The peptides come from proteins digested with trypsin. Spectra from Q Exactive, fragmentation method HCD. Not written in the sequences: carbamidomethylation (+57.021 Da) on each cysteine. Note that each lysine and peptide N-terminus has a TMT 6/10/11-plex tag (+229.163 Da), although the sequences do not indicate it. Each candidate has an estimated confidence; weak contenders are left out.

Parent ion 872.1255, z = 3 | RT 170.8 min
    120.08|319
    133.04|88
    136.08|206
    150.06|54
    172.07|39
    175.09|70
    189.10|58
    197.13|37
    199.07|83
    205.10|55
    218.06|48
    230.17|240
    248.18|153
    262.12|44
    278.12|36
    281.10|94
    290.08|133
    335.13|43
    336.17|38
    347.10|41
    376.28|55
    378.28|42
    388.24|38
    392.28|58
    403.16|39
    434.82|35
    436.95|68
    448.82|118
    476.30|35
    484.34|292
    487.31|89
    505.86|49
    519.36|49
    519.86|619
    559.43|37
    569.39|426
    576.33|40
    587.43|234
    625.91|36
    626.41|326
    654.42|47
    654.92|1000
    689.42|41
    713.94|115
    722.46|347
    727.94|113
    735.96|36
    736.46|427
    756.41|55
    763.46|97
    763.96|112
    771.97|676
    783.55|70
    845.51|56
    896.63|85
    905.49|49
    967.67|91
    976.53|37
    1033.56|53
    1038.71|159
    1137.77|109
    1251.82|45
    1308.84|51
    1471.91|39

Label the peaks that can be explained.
[(150.06, "y1+"), (281.10, "y2+"), (587.43, "b1+"), (783.55, "b3+"), (392.28, "b3++"), (896.63, "b4+"), (448.82, "b4++"), (967.67, "b5+"), (484.34, "b5++"), (1038.71, "b6+"), (519.86, "b6++"), (1137.77, "b7+"), (569.39, "b7++"), (1251.82, "b8+"), (626.41, "b8++"), (1308.84, "b9+"), (654.92, "b9++"), (1471.91, "b10+"), (736.46, "b10++"), (771.97, "b11++"), (845.51, "b12++"), (727.94, "b10-NH3++"), (763.46, "b11-NH3++"), (559.43, "a1+"), (172.07, "internal NG"), (197.13, "internal PV"), (205.10, "internal FG"), (218.06, "internal GC"), (262.12, "internal FGG"), (290.08, "internal CE"), (335.13, "internal NGY"), (347.10, "internal GCE"), (403.16, "internal CEL"), (120.08, "F immonium"), (133.04, "C(cam) immonium"), (136.08, "Y immonium"), (230.17, "whole tag"), (763.96, "b11-NH3++ isotope")]

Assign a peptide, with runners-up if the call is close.
KPVIAAVNGYAFGGGCELAMM
P(correct): 0.99
Competing matches: none in contention